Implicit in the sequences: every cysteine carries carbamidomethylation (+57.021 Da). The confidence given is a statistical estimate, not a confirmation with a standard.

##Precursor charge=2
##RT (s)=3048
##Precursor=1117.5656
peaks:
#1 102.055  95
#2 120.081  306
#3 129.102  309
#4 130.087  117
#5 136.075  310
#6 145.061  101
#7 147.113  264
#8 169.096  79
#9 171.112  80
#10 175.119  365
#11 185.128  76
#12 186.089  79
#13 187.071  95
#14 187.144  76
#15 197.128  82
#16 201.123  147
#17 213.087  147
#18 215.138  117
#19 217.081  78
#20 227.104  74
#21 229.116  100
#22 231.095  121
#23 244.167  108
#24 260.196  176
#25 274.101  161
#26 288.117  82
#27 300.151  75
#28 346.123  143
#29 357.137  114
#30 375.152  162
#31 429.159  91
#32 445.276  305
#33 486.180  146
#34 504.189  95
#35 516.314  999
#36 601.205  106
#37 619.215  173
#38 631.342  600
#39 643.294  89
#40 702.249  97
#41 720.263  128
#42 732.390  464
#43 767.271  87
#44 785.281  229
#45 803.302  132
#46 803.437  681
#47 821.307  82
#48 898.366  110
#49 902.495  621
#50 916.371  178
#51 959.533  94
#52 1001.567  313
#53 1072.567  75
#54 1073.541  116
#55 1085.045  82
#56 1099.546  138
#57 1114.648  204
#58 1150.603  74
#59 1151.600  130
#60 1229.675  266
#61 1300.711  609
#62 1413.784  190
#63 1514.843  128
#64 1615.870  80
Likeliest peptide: SGETEDTTIADLVVATN[Deamidated]AGQIK (confidence 99%)
Chemical formula: C93H156N24O39
Calculated monoisotopic mass: 2233.0962 Da
Intensity explained: 77%
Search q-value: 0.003
Peak assignments: {"y1": 147.113, "y2": 260.196, "y4": 445.276, "y5": 516.314, "y6": 631.342, "y7": 732.390, "y8": 803.437, "y9": 902.495, "y10": 1001.567, "y11": 1114.648, "y12": 1229.675, "y13": 1300.711, "y14": 1413.784, "y15": 1514.843, "y16": 1615.870, "b2": 145.061, "b3": 274.101, "b4": 375.152, "b5": 504.189, "b6": 619.215, "b7": 720.263, "b8": 821.307, "y1-H2O": 129.102, "y1-NH3": 130.087, "b4-H2O": 357.137, "b5-H2O": 486.180, "b6-H2O": 601.205, "b7-H2O": 702.249, "b8-H2O": 803.302, "internal VA": 171.112, "internal IA": 185.128, "internal GQ": 186.089, "internal GE": 187.071, "internal TI-CO": 187.144, "internal TI-H2O": 197.128, "internal DL-CO": 201.123, "internal ET-H2O": 213.087, "internal TI": 215.138, "internal DT": 217.081, "internal DL": 229.116, "internal ET": 231.095, "internal GET": 288.117, "internal TED": 346.123, "immonium E": 102.055}

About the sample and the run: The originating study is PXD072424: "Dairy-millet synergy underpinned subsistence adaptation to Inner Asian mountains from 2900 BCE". Conditions of this sample: organism: Homo sapiens; material: dental calculus; extract: EDTA demineralization, FASP tryptic digest. The digesting enzyme was trypsin. Instrument of acquisition: Q Exactive HF.